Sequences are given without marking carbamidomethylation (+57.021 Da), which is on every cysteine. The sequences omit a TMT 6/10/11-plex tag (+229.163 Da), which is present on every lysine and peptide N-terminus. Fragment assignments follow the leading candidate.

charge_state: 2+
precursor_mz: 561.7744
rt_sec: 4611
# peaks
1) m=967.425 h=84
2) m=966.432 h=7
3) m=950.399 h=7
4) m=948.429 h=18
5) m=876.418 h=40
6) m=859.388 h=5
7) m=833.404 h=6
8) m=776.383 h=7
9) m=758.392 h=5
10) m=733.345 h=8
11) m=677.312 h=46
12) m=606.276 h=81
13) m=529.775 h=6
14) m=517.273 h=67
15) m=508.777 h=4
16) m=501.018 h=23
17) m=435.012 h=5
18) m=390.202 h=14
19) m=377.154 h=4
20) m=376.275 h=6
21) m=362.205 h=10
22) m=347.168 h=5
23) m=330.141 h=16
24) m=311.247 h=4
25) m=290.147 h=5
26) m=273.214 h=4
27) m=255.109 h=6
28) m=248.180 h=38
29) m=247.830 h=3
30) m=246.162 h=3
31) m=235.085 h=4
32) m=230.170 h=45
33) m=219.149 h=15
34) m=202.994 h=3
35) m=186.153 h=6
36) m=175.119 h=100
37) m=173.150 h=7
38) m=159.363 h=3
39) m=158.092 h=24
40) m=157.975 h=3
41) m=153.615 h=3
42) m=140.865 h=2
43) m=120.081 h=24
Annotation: y1 +R at 175.119; y2 +D at 290.147; y3 +G at 347.168; y5 +AV at 517.273; y7 +TD at 733.345; b1 +C at 390.202; b3 +TD at 606.276; b4 +A at 677.312; b5 +V at 776.383; b6 +G at 833.404; b7 +D at 948.429; y1-NH3 at 158.092; y3-NH3 at 330.141; a1 at 362.205; intact tag at 230.170
Proposed peptide: CTDAVGDR
Chance of being right: 99%
Molecular formula: C41[13C]4H76N13[15N]O17S; Mass error: +0.4 ppm; Share of listed intensity explained: 58%; Bond coverage: 6 of 7; Species: Homo sapiens

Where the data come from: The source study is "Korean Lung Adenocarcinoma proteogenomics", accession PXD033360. Species sampled: Homo sapiens. Conditions of this sample: material: lung tissue; clinical group: never-smoker lung adenocarcinoma without EGFR or ALK alteration; extract: tryptic peptides, high-pH reversed-phase fraction, global proteome; fraction: 8. The digesting enzyme was trypsin. The instrument in this experiment was Q Exactive; ions were fragmented by HCD.